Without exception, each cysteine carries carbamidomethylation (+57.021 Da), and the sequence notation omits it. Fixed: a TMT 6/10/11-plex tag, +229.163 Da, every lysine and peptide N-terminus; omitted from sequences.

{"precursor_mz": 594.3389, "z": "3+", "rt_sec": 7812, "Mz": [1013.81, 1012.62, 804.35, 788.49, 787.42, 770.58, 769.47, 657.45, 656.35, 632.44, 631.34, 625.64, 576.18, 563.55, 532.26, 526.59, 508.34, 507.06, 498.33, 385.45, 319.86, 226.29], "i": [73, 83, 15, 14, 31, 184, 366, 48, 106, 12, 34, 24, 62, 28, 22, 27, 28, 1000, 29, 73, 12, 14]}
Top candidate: DPTLIPQGVVDELR [high, 90%]
Precursor error: +0.9 ppm
Share of listed intensity explained: 89%
Bonds covered: 6 of 13
Measured neutral mass: 1779.995 Da
Residues the ladder does not order: D1-L4, P6-Q7, D11-R14
Peak labels:
  507.06 y9 2+
  526.59 b8 2+
  532.26 y4
  563.55 y10 2+
  576.18 b9 2+
  625.64 b10 2+
  631.34 y5
  632.44 y5 iso1
  656.35 b4
  657.45 b4 iso1
  769.47 b5
  770.58 b5 iso1
  787.42 y7
  788.49 y7 iso1
  1012.62 y9

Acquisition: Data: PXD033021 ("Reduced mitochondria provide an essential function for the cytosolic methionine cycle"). Sample source (organism): Paratrimastix pyriformis. Experimental condition: material: cells; tmt channels: differential centrifugation subcellular fractions (LOPIT). The peptides result from digestion with trypsin. Recorded with CID fragmentation (instrument: Orbitrap Fusion). Low-resolution MS/MS; allow 0.5 m/z on fragment masses.